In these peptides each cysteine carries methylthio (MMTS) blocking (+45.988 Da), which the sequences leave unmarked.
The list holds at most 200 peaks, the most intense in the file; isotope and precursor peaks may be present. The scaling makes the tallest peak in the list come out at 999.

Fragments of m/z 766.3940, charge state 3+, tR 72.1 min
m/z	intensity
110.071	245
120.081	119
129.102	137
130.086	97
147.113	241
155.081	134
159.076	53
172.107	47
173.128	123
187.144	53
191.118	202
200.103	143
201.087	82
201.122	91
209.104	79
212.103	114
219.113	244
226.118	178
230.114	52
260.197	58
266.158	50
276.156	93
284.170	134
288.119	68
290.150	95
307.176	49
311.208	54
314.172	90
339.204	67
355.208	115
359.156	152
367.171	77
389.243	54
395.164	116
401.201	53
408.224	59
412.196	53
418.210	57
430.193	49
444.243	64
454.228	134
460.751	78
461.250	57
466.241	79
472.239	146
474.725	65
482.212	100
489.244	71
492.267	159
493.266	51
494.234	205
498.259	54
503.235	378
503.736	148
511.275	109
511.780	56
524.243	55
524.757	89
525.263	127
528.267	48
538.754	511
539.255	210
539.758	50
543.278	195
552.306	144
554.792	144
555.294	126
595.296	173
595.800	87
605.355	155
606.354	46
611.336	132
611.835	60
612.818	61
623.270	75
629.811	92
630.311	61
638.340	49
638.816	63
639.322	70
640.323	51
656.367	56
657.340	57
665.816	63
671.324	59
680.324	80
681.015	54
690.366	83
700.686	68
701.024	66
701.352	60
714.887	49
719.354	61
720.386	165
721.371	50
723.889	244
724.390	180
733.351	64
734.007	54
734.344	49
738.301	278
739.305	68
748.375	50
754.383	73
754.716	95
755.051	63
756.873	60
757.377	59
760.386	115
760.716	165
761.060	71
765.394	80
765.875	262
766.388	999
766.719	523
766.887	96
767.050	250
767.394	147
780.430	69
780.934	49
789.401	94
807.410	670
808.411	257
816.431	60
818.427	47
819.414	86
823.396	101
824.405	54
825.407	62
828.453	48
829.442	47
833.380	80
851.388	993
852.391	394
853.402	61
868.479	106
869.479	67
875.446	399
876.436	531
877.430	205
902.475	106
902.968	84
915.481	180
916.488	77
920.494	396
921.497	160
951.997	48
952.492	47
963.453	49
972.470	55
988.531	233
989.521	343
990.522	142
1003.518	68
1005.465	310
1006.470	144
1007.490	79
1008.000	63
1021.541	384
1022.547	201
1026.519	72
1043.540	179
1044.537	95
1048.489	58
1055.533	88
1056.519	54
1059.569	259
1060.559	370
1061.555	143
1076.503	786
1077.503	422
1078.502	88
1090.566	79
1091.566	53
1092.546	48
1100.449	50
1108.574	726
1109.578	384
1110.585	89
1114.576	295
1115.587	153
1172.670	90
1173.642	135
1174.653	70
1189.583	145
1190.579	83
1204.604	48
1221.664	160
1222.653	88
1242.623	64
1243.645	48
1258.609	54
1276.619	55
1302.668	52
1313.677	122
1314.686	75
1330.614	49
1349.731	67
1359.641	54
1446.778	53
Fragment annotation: immonium H 110.071, y1-H2O 129.102, y1-NH3 130.086, y1 147.113, internal-PG 155.081, internal-LS-CO 173.128, internal-LS 201.122, internal-HA 209.104, internal-PGA 226.118, a3 230.114, y2 284.170, internal-LPGA 339.204, y3 355.208, a4 367.171, b4 395.164, y8 2+ 460.751, y8 2+ iso1 461.250, a5 466.241, b9 2+ 474.725, y4 492.267, y4 iso1 493.266, b5 494.234, b10 2+ 503.235, b10 2+ iso1 503.736, y9 2+ 511.275, y9 2+ iso1 511.780, b11 2+ 538.754, b11 2+ iso1 539.255, b11 2+ iso2 539.758, y10 2+ 554.792, y10 2+ iso1 555.294, b12 2+ 595.296, b12 2+ iso1 595.800, y5 605.355, y5 iso1 606.354, y11 2+ 611.336, y11 2+ iso1 611.835, b6 623.270, b13-H2O 2+ 629.811, b13-H2O 2+ iso1 630.311, y12-NH3 2+ 638.340, b13 2+ 638.816, b13 2+ iso1 639.322, b14-H2O 2+ 680.324, y14-H2O 2+ 714.887, y6 720.386, y14 2+ 723.889, y14 2+ iso1 724.390, b7 738.301, b7 iso1 739.305, p-H2O 3+ 760.386, p-H2O 3+ iso1 760.716, p 3+ 766.388, p 3+ iso1 766.719, p 3+ iso2 767.050, y15 2+ 780.430, y15 2+ iso1 780.934, b16 2+ 789.401, y7 807.410, y7 iso1 808.411, a8 823.396, a8 iso1 824.405, y16-NH3 2+ 829.442, b8-H2O 833.380, b8 851.388, b8 iso1 852.391, b8 iso2 853.402, y17 2+ 902.475, y8 920.494, y8 iso1 921.497, y18 2+ 951.997, y18 2+ iso1 952.492, b10 1005.465, b10 iso1 1006.470, b20 2+ 1007.490, y9 1021.541, y9 iso1 1022.547, b11 1076.503, b11 iso1 1077.503, b11 iso2 1078.502, y10-H2O 1090.566, y10-H2O iso1 1091.566, y10 1108.574, y10 iso1 1109.578, y10 iso2 1110.585, b12 1189.583, b12 iso1 1190.579, y11 1221.664, b13-H2O 1258.609, b13 1276.619, y13 1349.731, b14-H2O 1359.641, y14 1446.778
Suggested sequence: AADHVEDLPGALSTLSDLHAHK, near certain
Mods: none | Chemical formula: C99H157N29O34 | Precursor error: +6.7 ppm | Intensity explained: 60% | Cleavages seen: 18 of 21 | Measured neutral mass: 2296.160 Da | Stretches of unproven order: A1-H4

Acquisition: This sample is of Rattus norvegicus origin. Liver powder solubilised in 1% SDS, reduced with TCEP, alkylated with MMTS, SP4 cleanup, Lys-C/trypsin digestion, C18 desalting; 50 cm C18 nanoLC, 120 min gradient, Orbitrap Exploris 480 DDA with FAIMS (-40/-60 V). Recorded for this sample: strain: BXH6 recombinant inbred; material: liver; genotype: wild type. The proteins had been digested by trypsin. Tandem mass spectra were obtained on Orbitrap Exploris 480 by means of HCD fragmentation.